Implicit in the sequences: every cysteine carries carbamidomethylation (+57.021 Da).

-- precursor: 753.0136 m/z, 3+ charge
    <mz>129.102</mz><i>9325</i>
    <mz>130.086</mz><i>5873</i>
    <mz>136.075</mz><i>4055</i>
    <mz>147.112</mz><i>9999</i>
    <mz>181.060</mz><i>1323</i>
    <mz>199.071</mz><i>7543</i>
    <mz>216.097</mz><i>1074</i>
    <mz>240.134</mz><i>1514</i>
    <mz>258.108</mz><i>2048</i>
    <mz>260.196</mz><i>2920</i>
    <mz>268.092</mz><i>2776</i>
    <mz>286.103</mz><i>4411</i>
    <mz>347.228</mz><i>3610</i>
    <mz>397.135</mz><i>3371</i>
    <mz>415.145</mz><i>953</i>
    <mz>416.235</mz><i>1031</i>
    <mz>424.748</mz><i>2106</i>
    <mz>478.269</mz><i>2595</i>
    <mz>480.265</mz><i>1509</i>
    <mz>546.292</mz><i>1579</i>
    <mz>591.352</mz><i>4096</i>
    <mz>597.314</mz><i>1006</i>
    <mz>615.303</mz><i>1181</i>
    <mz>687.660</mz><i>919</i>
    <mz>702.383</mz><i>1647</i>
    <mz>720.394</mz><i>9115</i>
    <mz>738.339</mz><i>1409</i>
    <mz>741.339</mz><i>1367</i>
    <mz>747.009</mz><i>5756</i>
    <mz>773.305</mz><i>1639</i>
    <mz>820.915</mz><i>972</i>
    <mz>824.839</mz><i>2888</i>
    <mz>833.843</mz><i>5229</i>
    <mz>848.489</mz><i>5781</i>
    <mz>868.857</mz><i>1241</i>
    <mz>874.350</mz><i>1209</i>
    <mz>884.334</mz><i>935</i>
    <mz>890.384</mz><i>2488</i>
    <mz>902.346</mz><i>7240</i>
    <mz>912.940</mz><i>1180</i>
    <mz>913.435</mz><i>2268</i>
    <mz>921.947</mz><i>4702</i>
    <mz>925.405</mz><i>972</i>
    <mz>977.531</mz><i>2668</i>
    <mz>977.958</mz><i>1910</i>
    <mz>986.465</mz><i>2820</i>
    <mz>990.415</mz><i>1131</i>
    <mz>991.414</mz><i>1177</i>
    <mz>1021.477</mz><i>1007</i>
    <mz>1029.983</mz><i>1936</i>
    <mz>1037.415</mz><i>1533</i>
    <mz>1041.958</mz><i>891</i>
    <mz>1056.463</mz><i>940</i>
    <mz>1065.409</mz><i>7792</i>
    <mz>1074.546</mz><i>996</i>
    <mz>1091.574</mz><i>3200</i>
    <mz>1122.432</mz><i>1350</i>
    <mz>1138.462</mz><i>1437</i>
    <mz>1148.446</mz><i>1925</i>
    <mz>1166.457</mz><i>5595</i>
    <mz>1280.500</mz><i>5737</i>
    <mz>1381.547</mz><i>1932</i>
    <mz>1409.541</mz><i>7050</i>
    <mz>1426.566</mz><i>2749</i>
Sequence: TN(-17.03)SESDREYTNEKELMSLK 75%
Measured neutral mass: 2256.019 Da
Annotation: y1-18 at 129.102, y1-17 at 130.086, Y immonium at 136.075, y1 at 147.112, b2-18 at 181.060, b2 at 199.071, int(TN) at 216.097, a3 at 258.108, y2 at 260.196, b3-18 at 268.092, b3 at 286.103, y3 at 347.228, b4-18 at 397.135, b4 at 415.145, y7-17^2 at 416.235, y7^2 at 424.748, y4 at 478.269, y8-18^2 at 480.265, y9^2 at 546.292, y5 at 591.352, y6-18 at 702.383, y6 at 720.394, parent-18^3 at 747.009, b7 at 773.305, y13^2 at 820.915, b14-18^2 at 824.839, b14^2 at 833.843, y7 at 848.489, a8 at 874.350, b8-18 at 884.334, b15^2 at 890.384, b8 at 902.346, y15-18^2 at 912.940, y15-17^2 at 913.435, y15^2 at 921.947, y8 at 977.531, y16-17^2 at 977.958, y16^2 at 986.465, b17-18^2 at 990.415, y17-17^2 at 1021.477, y17^2 at 1029.983, a9 at 1037.415, b9 at 1065.409, y9-17 at 1074.546, y9 at 1091.574, a10 at 1138.462, b10-18 at 1148.446, b10 at 1166.457, b11 at 1280.500, a12 at 1381.547, b12 at 1409.541

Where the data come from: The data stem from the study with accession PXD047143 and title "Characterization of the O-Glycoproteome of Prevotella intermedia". The sample comes from Prevotella intermedia ATCC 25611 = DSM 20706. Sample conditions: strain: ATCC 25611. The protease used was trypsin. The mass spectrometer was Orbitrap Fusion Lumos.